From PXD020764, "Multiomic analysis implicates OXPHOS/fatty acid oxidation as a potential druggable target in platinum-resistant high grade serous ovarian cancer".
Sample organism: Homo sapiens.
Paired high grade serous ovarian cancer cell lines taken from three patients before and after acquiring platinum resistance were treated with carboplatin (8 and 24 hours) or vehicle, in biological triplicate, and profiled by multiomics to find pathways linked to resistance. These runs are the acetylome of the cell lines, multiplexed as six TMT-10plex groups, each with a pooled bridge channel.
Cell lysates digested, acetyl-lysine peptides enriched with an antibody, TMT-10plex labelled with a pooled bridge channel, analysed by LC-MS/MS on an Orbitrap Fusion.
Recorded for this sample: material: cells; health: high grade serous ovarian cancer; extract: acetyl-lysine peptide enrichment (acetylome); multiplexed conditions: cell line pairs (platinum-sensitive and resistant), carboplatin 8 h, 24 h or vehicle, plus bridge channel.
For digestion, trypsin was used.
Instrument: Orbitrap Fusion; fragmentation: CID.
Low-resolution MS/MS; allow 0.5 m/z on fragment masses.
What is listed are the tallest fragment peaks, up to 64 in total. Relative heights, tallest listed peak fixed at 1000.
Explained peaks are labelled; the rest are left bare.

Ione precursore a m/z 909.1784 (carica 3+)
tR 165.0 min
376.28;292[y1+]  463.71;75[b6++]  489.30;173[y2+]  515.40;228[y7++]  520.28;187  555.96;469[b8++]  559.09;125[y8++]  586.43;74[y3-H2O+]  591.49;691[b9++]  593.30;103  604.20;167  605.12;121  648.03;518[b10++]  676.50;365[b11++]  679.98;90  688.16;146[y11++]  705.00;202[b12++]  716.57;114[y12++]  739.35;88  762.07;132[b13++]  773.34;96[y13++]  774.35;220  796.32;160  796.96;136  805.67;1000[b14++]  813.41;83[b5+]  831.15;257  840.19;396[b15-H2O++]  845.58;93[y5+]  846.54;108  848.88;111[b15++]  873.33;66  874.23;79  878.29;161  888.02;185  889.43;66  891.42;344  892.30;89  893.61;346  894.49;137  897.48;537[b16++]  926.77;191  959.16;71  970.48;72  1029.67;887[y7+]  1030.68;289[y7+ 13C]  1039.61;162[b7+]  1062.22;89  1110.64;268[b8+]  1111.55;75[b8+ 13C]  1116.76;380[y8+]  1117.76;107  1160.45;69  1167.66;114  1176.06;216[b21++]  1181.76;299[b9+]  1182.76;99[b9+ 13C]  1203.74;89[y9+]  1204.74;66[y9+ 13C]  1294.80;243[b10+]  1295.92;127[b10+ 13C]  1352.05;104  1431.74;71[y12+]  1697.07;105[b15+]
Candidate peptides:
1. (tmt)-YVASYLLAALGGNSSPSAK(ac)DIK(tmt): very strong, 99%
PTMs: a TMT 6/10/11-plex tag on the N-terminus, acetylation on K19 and a TMT 6/10/11-plex tag on K22
Molecular formula: C118[13C]8H203N27[15N]2O37
Monoisotopic mass: 2724.5104 Da
Mass error: +1.1 ppm
Share of listed intensity explained: 70%
Backbone bonds with an ion: 15 of 21
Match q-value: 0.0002
Taxon: Homo sapiens
Measured neutral mass: 2724.513 Da
Order taken from the database: Y1-Y5, A18-D20